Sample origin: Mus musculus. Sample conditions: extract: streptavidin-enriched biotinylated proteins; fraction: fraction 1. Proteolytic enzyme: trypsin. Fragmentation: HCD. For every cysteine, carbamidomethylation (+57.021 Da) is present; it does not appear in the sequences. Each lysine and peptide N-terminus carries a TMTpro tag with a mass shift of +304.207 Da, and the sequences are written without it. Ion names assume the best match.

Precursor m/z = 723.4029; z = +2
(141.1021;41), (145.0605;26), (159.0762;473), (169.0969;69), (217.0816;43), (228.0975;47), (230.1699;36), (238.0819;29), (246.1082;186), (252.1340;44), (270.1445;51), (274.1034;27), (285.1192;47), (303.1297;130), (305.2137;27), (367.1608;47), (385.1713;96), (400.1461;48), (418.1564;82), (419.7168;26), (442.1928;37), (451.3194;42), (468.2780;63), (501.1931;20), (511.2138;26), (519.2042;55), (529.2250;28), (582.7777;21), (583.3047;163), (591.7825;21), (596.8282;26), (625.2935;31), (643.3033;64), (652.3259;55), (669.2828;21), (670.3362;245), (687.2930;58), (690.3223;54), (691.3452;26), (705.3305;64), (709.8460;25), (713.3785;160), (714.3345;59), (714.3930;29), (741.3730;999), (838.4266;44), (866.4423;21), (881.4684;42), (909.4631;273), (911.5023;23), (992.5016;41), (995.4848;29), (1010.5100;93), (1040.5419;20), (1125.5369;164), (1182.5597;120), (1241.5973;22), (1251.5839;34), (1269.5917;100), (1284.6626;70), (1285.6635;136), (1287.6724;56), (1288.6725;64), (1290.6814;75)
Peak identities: 305.2137: cleaved tag, 451.3194: y1, 714.3930: prec-H2O++, 866.4423: b5, 911.5023: y5, 995.4848: b6, 1040.5419: y6
Peptide: TETTEEK (prob. 90%)
Theoretical neutral mass: 1444.7906 Da; Error: +0.4 ppm; Bond coverage: 4 of 6; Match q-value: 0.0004; Measured neutral mass: 1444.791 Da; Residues whose order the peaks leave open: T3-E5